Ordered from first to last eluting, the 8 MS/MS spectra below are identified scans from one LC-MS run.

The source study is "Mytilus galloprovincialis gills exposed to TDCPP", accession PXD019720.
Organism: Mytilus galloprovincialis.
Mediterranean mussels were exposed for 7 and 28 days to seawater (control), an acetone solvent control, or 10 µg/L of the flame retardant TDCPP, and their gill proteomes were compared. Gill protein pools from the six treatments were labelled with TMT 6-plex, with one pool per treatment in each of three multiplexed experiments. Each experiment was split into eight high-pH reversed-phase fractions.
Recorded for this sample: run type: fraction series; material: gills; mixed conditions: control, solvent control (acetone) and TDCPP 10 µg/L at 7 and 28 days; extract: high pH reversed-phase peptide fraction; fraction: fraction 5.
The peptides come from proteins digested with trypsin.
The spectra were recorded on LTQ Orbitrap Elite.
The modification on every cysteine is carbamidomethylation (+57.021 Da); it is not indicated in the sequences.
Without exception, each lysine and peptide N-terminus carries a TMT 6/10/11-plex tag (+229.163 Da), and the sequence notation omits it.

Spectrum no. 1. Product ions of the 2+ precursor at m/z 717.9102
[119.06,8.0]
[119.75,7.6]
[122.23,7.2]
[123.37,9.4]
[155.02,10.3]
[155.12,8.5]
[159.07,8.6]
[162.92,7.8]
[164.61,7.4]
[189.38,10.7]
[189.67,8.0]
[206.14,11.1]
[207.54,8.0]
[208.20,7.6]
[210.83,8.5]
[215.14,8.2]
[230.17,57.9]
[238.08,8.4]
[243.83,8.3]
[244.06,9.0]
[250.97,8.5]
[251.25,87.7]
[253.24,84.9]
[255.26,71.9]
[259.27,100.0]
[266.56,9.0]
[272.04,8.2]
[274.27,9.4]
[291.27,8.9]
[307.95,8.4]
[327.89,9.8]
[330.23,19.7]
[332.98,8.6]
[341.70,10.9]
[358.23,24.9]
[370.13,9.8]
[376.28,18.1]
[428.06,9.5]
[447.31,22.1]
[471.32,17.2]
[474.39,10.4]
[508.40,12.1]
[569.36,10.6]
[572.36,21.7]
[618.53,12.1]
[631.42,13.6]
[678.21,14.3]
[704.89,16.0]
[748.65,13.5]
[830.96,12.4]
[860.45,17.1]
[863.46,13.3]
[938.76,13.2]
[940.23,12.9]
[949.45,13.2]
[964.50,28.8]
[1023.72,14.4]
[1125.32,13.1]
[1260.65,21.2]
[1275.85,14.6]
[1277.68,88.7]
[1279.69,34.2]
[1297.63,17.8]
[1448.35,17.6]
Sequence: QLTQCQAK (90%)
Molecular formula: C55[13C]8H109N15[15N]2O18S
Precursor mass error: -0.5 ppm
Precursor neutral mass: 1433.806 Da
Order taken from the database: Q4-C5
Fragment ions:
[119.06,8.0] "none"
[119.75,7.6] "none"
[122.23,7.2] "none"
[123.37,9.4] "none"
[155.02,10.3] "none"
[155.12,8.5] "none"
[159.07,8.6] "none"
[162.92,7.8] "none"
[164.61,7.4] "none"
[189.38,10.7] "none"
[189.67,8.0] "none"
[206.14,11.1] "none"
[207.54,8.0] "none"
[208.20,7.6] "none"
[210.83,8.5] "none"
[215.14,8.2] "none"
[230.17,57.9] "tag ion"
[238.08,8.4] "none"
[243.83,8.3] "none"
[244.06,9.0] "none"
[250.97,8.5] "none"
[251.25,87.7] "none"
[253.24,84.9] "none"
[255.26,71.9] "none"
[259.27,100.0] "none"
[266.56,9.0] "none"
[272.04,8.2] "none"
[274.27,9.4] "none"
[291.27,8.9] "none"
[307.95,8.4] "none"
[327.89,9.8] "none"
[330.23,19.7] "a1"
[332.98,8.6] "none"
[341.70,10.9] "none"
[358.23,24.9] "b1"
[370.13,9.8] "none"
[376.28,18.1] "y1"
[428.06,9.5] "none"
[447.31,22.1] "y2"
[471.32,17.2] "b2"
[474.39,10.4] "none"
[508.40,12.1] "none"
[569.36,10.6] "none"
[572.36,21.7] "b3"
[618.53,12.1] "none"
[631.42,13.6] "none"
[678.21,14.3] "none"
[704.89,16.0] "none"
[748.65,13.5] "none"
[830.96,12.4] "none"
[860.45,17.1] "b5"
[863.46,13.3] "y5"
[938.76,13.2] "none"
[940.23,12.9] "none"
[949.45,13.2] "none"
[964.50,28.8] "y6"
[1023.72,14.4] "none"
[1125.32,13.1] "none"
[1260.65,21.2] "none"
[1275.85,14.6] "none"
[1277.68,88.7] "none"
[1279.69,34.2] "none"
[1297.63,17.8] "none"
[1448.35,17.6] "none"

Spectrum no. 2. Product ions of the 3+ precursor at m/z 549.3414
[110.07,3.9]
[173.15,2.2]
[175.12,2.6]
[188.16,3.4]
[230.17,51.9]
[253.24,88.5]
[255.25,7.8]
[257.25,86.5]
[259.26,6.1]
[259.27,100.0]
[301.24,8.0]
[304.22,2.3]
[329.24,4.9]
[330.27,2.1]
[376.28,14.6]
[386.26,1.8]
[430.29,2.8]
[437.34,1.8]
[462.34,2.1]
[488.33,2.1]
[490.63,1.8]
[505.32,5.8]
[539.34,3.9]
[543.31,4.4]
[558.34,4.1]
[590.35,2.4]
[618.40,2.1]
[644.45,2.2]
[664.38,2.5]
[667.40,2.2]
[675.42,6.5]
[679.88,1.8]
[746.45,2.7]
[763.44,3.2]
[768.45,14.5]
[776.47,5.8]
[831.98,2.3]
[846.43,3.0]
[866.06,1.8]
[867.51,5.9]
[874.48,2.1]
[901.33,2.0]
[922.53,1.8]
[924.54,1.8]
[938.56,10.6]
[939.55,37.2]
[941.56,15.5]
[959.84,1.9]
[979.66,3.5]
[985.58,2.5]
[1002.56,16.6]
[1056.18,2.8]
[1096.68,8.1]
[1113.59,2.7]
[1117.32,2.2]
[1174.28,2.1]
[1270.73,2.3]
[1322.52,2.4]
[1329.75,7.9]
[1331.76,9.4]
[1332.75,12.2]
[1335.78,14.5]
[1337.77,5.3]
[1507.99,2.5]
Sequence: GKPETGIEK (90%)
Molecular formula: C65[13C]12H131N14[15N]3O21
Precursor mass error: +0.3 ppm
Precursor neutral mass: 1645.002 Da
Order taken from the database: G1-K2, P3-E4
Fragment ions:
[110.07,3.9] "none"
[173.15,2.2] "none"
[175.12,2.6] "none"
[188.16,3.4] "none"
[230.17,51.9] "tag ion"
[253.24,88.5] "none"
[255.25,7.8] "none"
[257.25,86.5] "none"
[259.26,6.1] "none"
[259.27,100.0] "none"
[301.24,8.0] "none"
[304.22,2.3] "none"
[329.24,4.9] "none"
[330.27,2.1] "none"
[376.28,14.6] "y1"
[386.26,1.8] "none"
[430.29,2.8] "none"
[437.34,1.8] "none"
[462.34,2.1] "none"
[488.33,2.1] "none"
[490.63,1.8] "none"
[505.32,5.8] "y2"
[539.34,3.9] "none"
[543.31,4.4] "none"
[558.34,4.1] "none"
[590.35,2.4] "none"
[618.40,2.1] "y3"
[644.45,2.2] "b2"
[664.38,2.5] "none"
[667.40,2.2] "none"
[675.42,6.5] "y4"
[679.88,1.8] "none"
[746.45,2.7] "none"
[763.44,3.2] "none"
[768.45,14.5] "none"
[776.47,5.8] "y5"
[831.98,2.3] "none"
[846.43,3.0] "none"
[866.06,1.8] "none"
[867.51,5.9] "none"
[874.48,2.1] "none"
[901.33,2.0] "none"
[922.53,1.8] "none"
[924.54,1.8] "none"
[938.56,10.6] "none"
[939.55,37.2] "none"
[941.56,15.5] "none"
[959.84,1.9] "none"
[979.66,3.5] "none"
[985.58,2.5] "none"
[1002.56,16.6] "y7"
[1056.18,2.8] "none"
[1096.68,8.1] "none"
[1113.59,2.7] "none"
[1117.32,2.2] "none"
[1174.28,2.1] "none"
[1270.73,2.3] "b8"
[1322.52,2.4] "none"
[1329.75,7.9] "none"
[1331.76,9.4] "none"
[1332.75,12.2] "none"
[1335.78,14.5] "none"
[1337.77,5.3] "none"
[1507.99,2.5] "none"

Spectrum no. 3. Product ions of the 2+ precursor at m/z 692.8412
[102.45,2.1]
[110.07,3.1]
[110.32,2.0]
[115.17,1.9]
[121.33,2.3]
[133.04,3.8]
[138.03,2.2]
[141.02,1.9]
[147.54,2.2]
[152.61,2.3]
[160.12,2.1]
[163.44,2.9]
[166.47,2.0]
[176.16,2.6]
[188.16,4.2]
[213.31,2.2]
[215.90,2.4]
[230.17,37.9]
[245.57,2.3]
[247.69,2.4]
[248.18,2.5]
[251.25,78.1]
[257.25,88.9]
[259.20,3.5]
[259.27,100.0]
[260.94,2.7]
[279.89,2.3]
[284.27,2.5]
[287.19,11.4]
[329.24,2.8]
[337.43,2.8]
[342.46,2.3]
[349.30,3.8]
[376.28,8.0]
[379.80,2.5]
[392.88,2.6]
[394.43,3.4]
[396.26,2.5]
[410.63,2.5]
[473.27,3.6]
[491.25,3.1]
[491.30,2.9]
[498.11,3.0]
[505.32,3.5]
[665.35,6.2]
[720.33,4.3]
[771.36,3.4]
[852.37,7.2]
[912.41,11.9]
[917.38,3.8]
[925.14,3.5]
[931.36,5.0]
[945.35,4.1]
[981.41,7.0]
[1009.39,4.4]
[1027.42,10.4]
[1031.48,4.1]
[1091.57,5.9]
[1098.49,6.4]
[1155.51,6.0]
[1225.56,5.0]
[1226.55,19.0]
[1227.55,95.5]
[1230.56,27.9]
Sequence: GWSCCEK (90%)
Molecular formula: C53[13C]8H95N13[15N]2O17S2
Precursor mass error: -0.2 ppm
Precursor neutral mass: 1383.668 Da
Order taken from the database: S3-C4
Fragment ions:
[102.45,2.1] "none"
[110.07,3.1] "none"
[110.32,2.0] "none"
[115.17,1.9] "none"
[121.33,2.3] "none"
[133.04,3.8] "immonium C(cam)"
[138.03,2.2] "none"
[141.02,1.9] "none"
[147.54,2.2] "none"
[152.61,2.3] "none"
[160.12,2.1] "none"
[163.44,2.9] "none"
[166.47,2.0] "none"
[176.16,2.6] "none"
[188.16,4.2] "none"
[213.31,2.2] "none"
[215.90,2.4] "none"
[230.17,37.9] "tag ion"
[245.57,2.3] "none"
[247.69,2.4] "none"
[248.18,2.5] "none"
[251.25,78.1] "none"
[257.25,88.9] "none"
[259.20,3.5] "a1"
[259.27,100.0] "none"
[260.94,2.7] "none"
[279.89,2.3] "none"
[284.27,2.5] "none"
[287.19,11.4] "b1"
[329.24,2.8] "none"
[337.43,2.8] "none"
[342.46,2.3] "none"
[349.30,3.8] "none"
[376.28,8.0] "y1"
[379.80,2.5] "none"
[392.88,2.6] "none"
[394.43,3.4] "none"
[396.26,2.5] "none"
[410.63,2.5] "none"
[473.27,3.6] "b2"
[491.25,3.1] "none"
[491.30,2.9] "none"
[498.11,3.0] "none"
[505.32,3.5] "y2"
[665.35,6.2] "y3"
[720.33,4.3] "b4"
[771.36,3.4] "none"
[852.37,7.2] "none"
[912.41,11.9] "y5"
[917.38,3.8] "none"
[925.14,3.5] "none"
[931.36,5.0] "none"
[945.35,4.1] "none"
[981.41,7.0] "a6"
[1009.39,4.4] "b6"
[1027.42,10.4] "none"
[1031.48,4.1] "none"
[1091.57,5.9] "none"
[1098.49,6.4] "y6"
[1155.51,6.0] "none"
[1225.56,5.0] "none"
[1226.55,19.0] "none"
[1227.55,95.5] "none"
[1230.56,27.9] "none"

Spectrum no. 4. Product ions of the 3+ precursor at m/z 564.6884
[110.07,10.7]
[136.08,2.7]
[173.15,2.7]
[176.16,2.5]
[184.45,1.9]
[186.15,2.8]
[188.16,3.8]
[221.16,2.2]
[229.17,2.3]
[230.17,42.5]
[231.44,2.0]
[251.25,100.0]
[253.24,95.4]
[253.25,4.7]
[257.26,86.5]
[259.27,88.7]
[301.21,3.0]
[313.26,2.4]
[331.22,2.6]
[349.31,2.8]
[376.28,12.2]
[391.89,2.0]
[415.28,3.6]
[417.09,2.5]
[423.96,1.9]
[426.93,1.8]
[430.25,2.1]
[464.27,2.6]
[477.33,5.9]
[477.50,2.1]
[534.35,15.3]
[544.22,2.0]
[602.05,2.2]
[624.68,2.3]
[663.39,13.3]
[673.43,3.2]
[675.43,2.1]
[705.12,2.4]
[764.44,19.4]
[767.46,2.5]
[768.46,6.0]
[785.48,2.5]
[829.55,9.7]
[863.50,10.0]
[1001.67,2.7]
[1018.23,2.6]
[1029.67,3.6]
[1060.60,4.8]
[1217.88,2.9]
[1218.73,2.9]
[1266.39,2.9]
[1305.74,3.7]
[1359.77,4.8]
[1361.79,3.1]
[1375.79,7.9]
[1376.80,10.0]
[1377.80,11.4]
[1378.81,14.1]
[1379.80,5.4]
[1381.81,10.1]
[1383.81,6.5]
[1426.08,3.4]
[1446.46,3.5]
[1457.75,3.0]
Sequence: KLEVTEGTK (90%)
Molecular formula: C67[13C]12H137N14[15N]3O22
Precursor mass error: -0.2 ppm
Precursor neutral mass: 1691.043 Da
Order taken from the database: K1-E3
Fragment ions:
[110.07,10.7] "none"
[136.08,2.7] "none"
[173.15,2.7] "none"
[176.16,2.5] "none"
[184.45,1.9] "none"
[186.15,2.8] "none"
[188.16,3.8] "none"
[221.16,2.2] "none"
[229.17,2.3] "none"
[230.17,42.5] "tag ion"
[231.44,2.0] "none"
[251.25,100.0] "none"
[253.24,95.4] "none"
[253.25,4.7] "none"
[257.26,86.5] "none"
[259.27,88.7] "none"
[301.21,3.0] "none"
[313.26,2.4] "none"
[331.22,2.6] "none"
[349.31,2.8] "none"
[376.28,12.2] "y1"
[391.89,2.0] "none"
[415.28,3.6] "b3++"
[417.09,2.5] "none"
[423.96,1.9] "none"
[426.93,1.8] "none"
[430.25,2.1] "none"
[464.27,2.6] "none"
[477.33,5.9] "y2"
[477.50,2.1] "none"
[534.35,15.3] "y3"
[544.22,2.0] "none"
[602.05,2.2] "none"
[624.68,2.3] "none"
[663.39,13.3] "y4"
[673.43,3.2] "none"
[675.43,2.1] "none"
[705.12,2.4] "none"
[764.44,19.4] "y5"
[767.46,2.5] "none"
[768.46,6.0] "none"
[785.48,2.5] "none"
[829.55,9.7] "b3"
[863.50,10.0] "y6"
[1001.67,2.7] "a5"
[1018.23,2.6] "none"
[1029.67,3.6] "b5"
[1060.60,4.8] "none"
[1217.88,2.9] "none"
[1218.73,2.9] "none"
[1266.39,2.9] "none"
[1305.74,3.7] "none"
[1359.77,4.8] "none"
[1361.79,3.1] "none"
[1375.79,7.9] "none"
[1376.80,10.0] "none"
[1377.80,11.4] "none"
[1378.81,14.1] "none"
[1379.80,5.4] "none"
[1381.81,10.1] "none"
[1383.81,6.5] "none"
[1426.08,3.4] "none"
[1446.46,3.5] "none"
[1457.75,3.0] "none"

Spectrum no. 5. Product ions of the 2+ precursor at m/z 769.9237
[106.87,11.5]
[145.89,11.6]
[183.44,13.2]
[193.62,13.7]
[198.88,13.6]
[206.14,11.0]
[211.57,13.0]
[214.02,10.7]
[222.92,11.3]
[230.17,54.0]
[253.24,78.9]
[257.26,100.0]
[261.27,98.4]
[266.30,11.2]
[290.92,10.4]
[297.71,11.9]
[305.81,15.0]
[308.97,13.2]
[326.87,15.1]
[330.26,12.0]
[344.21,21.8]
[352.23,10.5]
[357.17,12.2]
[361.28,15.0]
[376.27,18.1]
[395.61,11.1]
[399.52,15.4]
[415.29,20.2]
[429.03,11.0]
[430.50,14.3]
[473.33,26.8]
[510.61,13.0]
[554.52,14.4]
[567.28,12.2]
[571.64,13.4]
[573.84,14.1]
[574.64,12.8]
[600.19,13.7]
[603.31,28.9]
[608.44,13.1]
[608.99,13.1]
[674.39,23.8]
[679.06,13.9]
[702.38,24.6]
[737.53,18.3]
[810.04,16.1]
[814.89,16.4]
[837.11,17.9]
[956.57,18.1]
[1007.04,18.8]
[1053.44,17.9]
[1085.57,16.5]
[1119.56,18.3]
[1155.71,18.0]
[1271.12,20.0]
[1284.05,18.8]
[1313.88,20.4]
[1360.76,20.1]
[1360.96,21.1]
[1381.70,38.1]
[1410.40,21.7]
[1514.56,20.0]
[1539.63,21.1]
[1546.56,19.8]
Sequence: NVCVYGGSPK (90%)
Molecular formula: C62[13C]8H113N15[15N]2O19S
Precursor mass error: +0.0 ppm
Precursor neutral mass: 1537.833 Da
Order taken from the database: V2-C3, G6-S8
Fragment ions:
[106.87,11.5] "none"
[145.89,11.6] "none"
[183.44,13.2] "none"
[193.62,13.7] "none"
[198.88,13.6] "none"
[206.14,11.0] "none"
[211.57,13.0] "none"
[214.02,10.7] "none"
[222.92,11.3] "none"
[230.17,54.0] "tag ion"
[253.24,78.9] "none"
[257.26,100.0] "none"
[261.27,98.4] "none"
[266.30,11.2] "none"
[290.92,10.4] "none"
[297.71,11.9] "none"
[305.81,15.0] "none"
[308.97,13.2] "none"
[326.87,15.1] "none"
[330.26,12.0] "none"
[344.21,21.8] "b1"
[352.23,10.5] "none"
[357.17,12.2] "none"
[361.28,15.0] "none"
[376.27,18.1] "y1"
[395.61,11.1] "none"
[399.52,15.4] "none"
[415.29,20.2] "a2"
[429.03,11.0] "none"
[430.50,14.3] "none"
[473.33,26.8] "y2"
[510.61,13.0] "none"
[554.52,14.4] "none"
[567.28,12.2] "none"
[571.64,13.4] "none"
[573.84,14.1] "none"
[574.64,12.8] "none"
[600.19,13.7] "none"
[603.31,28.9] "b3"
[608.44,13.1] "none"
[608.99,13.1] "none"
[674.39,23.8] "y5"
[679.06,13.9] "none"
[702.38,24.6] "b4"
[737.53,18.3] "none"
[810.04,16.1] "none"
[814.89,16.4] "none"
[837.11,17.9] "none"
[956.57,18.1] "none"
[1007.04,18.8] "none"
[1053.44,17.9] "none"
[1085.57,16.5] "none"
[1119.56,18.3] "none"
[1155.71,18.0] "none"
[1271.12,20.0] "none"
[1284.05,18.8] "none"
[1313.88,20.4] "none"
[1360.76,20.1] "none"
[1360.96,21.1] "none"
[1381.70,38.1] "none"
[1410.40,21.7] "none"
[1514.56,20.0] "none"
[1539.63,21.1] "none"
[1546.56,19.8] "none"

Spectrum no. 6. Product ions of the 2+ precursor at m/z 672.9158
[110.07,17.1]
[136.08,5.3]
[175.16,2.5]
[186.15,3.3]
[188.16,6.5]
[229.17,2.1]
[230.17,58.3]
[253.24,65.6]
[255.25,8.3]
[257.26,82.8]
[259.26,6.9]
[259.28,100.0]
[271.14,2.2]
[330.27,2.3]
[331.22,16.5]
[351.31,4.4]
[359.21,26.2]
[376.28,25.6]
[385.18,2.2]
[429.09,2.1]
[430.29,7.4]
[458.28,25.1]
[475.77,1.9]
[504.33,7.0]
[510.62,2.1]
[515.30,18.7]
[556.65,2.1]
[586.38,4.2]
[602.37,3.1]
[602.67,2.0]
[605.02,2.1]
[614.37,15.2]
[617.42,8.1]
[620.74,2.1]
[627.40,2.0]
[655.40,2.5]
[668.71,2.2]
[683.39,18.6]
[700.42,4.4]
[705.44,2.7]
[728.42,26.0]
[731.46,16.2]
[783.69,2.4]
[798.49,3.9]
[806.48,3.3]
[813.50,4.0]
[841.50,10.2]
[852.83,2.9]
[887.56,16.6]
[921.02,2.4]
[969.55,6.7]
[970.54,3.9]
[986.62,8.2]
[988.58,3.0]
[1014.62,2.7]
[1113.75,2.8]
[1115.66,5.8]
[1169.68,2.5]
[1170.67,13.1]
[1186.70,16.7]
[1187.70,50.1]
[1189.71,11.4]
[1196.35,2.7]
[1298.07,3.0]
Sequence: EVGVNLQK (99%)
Molecular formula: C54[13C]8H107N13[15N]2O17
Precursor mass error: -0.6 ppm
Precursor neutral mass: 1343.817 Da
Order taken from the database: none
Fragment ions:
[110.07,17.1] "none"
[136.08,5.3] "none"
[175.16,2.5] "none"
[186.15,3.3] "none"
[188.16,6.5] "none"
[229.17,2.1] "none"
[230.17,58.3] "tag ion"
[253.24,65.6] "none"
[255.25,8.3] "none"
[257.26,82.8] "none"
[259.26,6.9] "none"
[259.28,100.0] "none"
[271.14,2.2] "internal-GVN"
[330.27,2.3] "none"
[331.22,16.5] "a1"
[351.31,4.4] "none"
[359.21,26.2] "b1"
[376.28,25.6] "y1"
[385.18,2.2] "none"
[429.09,2.1] "none"
[430.29,7.4] "a2"
[458.28,25.1] "b2"
[475.77,1.9] "none"
[504.33,7.0] "y2"
[510.62,2.1] "none"
[515.30,18.7] "b3"
[556.65,2.1] "none"
[586.38,4.2] "a4"
[602.37,3.1] "none"
[602.67,2.0] "none"
[605.02,2.1] "none"
[614.37,15.2] "b4"
[617.42,8.1] "y3"
[620.74,2.1] "none"
[627.40,2.0] "none"
[655.40,2.5] "none"
[668.71,2.2] "none"
[683.39,18.6] "none"
[700.42,4.4] "a5"
[705.44,2.7] "none"
[728.42,26.0] "b5"
[731.46,16.2] "y4"
[783.69,2.4] "none"
[798.49,3.9] "none"
[806.48,3.3] "none"
[813.50,4.0] "y5-NH3"
[841.50,10.2] "b6"
[852.83,2.9] "none"
[887.56,16.6] "y6"
[921.02,2.4] "none"
[969.55,6.7] "b7"
[970.54,3.9] "none"
[986.62,8.2] "y7"
[988.58,3.0] "none"
[1014.62,2.7] "none"
[1113.75,2.8] "none"
[1115.66,5.8] "none"
[1169.68,2.5] "none"
[1170.67,13.1] "none"
[1186.70,16.7] "none"
[1187.70,50.1] "none"
[1189.71,11.4] "none"
[1196.35,2.7] "none"
[1298.07,3.0] "none"

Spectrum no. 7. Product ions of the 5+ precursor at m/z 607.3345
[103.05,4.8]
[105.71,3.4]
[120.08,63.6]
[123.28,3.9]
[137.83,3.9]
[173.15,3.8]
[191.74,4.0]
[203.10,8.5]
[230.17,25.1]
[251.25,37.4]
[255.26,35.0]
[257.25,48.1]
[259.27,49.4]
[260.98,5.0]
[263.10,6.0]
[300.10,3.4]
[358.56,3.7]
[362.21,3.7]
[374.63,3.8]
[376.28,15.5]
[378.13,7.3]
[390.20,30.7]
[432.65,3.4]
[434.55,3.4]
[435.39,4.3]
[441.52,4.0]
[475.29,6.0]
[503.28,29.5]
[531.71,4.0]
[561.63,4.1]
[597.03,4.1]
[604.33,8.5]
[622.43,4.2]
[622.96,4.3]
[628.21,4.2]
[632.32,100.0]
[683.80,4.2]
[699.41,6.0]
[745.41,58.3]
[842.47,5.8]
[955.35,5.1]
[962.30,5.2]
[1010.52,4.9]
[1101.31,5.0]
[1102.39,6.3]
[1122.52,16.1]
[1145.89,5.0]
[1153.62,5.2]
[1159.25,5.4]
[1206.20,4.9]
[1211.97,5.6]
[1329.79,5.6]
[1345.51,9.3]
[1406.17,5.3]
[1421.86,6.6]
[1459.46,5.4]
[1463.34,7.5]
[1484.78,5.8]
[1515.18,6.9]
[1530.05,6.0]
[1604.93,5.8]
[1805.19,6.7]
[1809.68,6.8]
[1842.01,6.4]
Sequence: CIELFDDIAEDKDNYKK (90%)
Molecular formula: C124[13C]16H222N26[15N]4O41S
Precursor mass error: +0.4 ppm
Precursor neutral mass: 3031.636 Da
Order taken from the database: F5-D7, I8-K16
Fragment ions:
[103.05,4.8] "none"
[105.71,3.4] "none"
[120.08,63.6] "immonium F"
[123.28,3.9] "none"
[137.83,3.9] "none"
[173.15,3.8] "none"
[191.74,4.0] "none"
[203.10,8.5] "none"
[230.17,25.1] "tag ion"
[251.25,37.4] "none"
[255.26,35.0] "none"
[257.25,48.1] "none"
[259.27,49.4] "none"
[260.98,5.0] "none"
[263.10,6.0] "internal-FD"
[300.10,3.4] "none"
[358.56,3.7] "none"
[362.21,3.7] "a1"
[374.63,3.8] "none"
[376.28,15.5] "y1"
[378.13,7.3] "internal-FDD"
[390.20,30.7] "b1"
[432.65,3.4] "none"
[434.55,3.4] "none"
[435.39,4.3] "none"
[441.52,4.0] "none"
[475.29,6.0] "a2"
[503.28,29.5] "b2"
[531.71,4.0] "none"
[561.63,4.1] "none"
[597.03,4.1] "none"
[604.33,8.5] "a3"
[622.43,4.2] "none"
[622.96,4.3] "none"
[628.21,4.2] "none"
[632.32,100.0] "b3"
[683.80,4.2] "none"
[699.41,6.0] "none"
[745.41,58.3] "b4"
[842.47,5.8] "none"
[955.35,5.1] "none"
[962.30,5.2] "none"
[1010.52,4.9] "none"
[1101.31,5.0] "none"
[1102.39,6.3] "none"
[1122.52,16.1] "b7"
[1145.89,5.0] "none"
[1153.62,5.2] "none"
[1159.25,5.4] "none"
[1206.20,4.9] "none"
[1211.97,5.6] "none"
[1329.79,5.6] "none"
[1345.51,9.3] "none"
[1406.17,5.3] "none"
[1421.86,6.6] "none"
[1459.46,5.4] "none"
[1463.34,7.5] "none"
[1484.78,5.8] "none"
[1515.18,6.9] "none"
[1530.05,6.0] "none"
[1604.93,5.8] "none"
[1805.19,6.7] "none"
[1809.68,6.8] "none"
[1842.01,6.4] "none"

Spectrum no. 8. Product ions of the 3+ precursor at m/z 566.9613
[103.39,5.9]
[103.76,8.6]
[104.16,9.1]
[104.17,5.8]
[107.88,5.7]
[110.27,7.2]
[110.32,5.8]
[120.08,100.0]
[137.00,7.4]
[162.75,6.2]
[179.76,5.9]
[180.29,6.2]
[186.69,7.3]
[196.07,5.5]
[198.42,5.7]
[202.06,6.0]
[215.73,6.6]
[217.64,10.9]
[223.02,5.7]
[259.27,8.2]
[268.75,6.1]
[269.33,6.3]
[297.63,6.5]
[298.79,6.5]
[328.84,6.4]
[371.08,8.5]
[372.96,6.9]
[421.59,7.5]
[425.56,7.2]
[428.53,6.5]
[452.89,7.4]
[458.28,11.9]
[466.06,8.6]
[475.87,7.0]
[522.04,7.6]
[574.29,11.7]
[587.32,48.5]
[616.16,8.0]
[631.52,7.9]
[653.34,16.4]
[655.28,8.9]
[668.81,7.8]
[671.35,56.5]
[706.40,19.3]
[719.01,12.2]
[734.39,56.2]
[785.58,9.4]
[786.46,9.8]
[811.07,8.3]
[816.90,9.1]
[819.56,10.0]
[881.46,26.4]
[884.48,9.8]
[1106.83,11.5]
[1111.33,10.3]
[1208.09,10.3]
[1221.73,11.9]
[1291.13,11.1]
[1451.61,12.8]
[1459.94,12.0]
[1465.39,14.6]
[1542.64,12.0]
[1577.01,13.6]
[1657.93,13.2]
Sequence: EVEFFFPSTGPGR (99%)
Molecular formula: C77[13C]4H116N17[15N]O22
Precursor mass error: +0.3 ppm
Precursor neutral mass: 1697.862 Da
Order taken from the database: E1-V2, S8-R13
Fragment ions:
[103.39,5.9] "none"
[103.76,8.6] "none"
[104.16,9.1] "none"
[104.17,5.8] "none"
[107.88,5.7] "none"
[110.27,7.2] "none"
[110.32,5.8] "none"
[120.08,100.0] "immonium F"
[137.00,7.4] "none"
[162.75,6.2] "none"
[179.76,5.9] "none"
[180.29,6.2] "none"
[186.69,7.3] "none"
[196.07,5.5] "none"
[198.42,5.7] "none"
[202.06,6.0] "none"
[215.73,6.6] "none"
[217.64,10.9] "none"
[223.02,5.7] "none"
[259.27,8.2] "none"
[268.75,6.1] "none"
[269.33,6.3] "none"
[297.63,6.5] "none"
[298.79,6.5] "none"
[328.84,6.4] "none"
[371.08,8.5] "none"
[372.96,6.9] "none"
[421.59,7.5] "none"
[425.56,7.2] "none"
[428.53,6.5] "none"
[452.89,7.4] "none"
[458.28,11.9] "b2"
[466.06,8.6] "none"
[475.87,7.0] "none"
[522.04,7.6] "none"
[574.29,11.7] "y6"
[587.32,48.5] "b3"
[616.16,8.0] "none"
[631.52,7.9] "none"
[653.34,16.4] "y7-H2O"
[655.28,8.9] "none"
[668.81,7.8] "none"
[671.35,56.5] "y7"
[706.40,19.3] "a4"
[719.01,12.2] "none"
[734.39,56.2] "b4"
[785.58,9.4] "none"
[786.46,9.8] "none"
[811.07,8.3] "none"
[816.90,9.1] "none"
[819.56,10.0] "none"
[881.46,26.4] "b5"
[884.48,9.8] "none"
[1106.83,11.5] "none"
[1111.33,10.3] "none"
[1208.09,10.3] "none"
[1221.73,11.9] "none"
[1291.13,11.1] "none"
[1451.61,12.8] "none"
[1459.94,12.0] "none"
[1465.39,14.6] "none"
[1542.64,12.0] "none"
[1577.01,13.6] "none"
[1657.93,13.2] "none"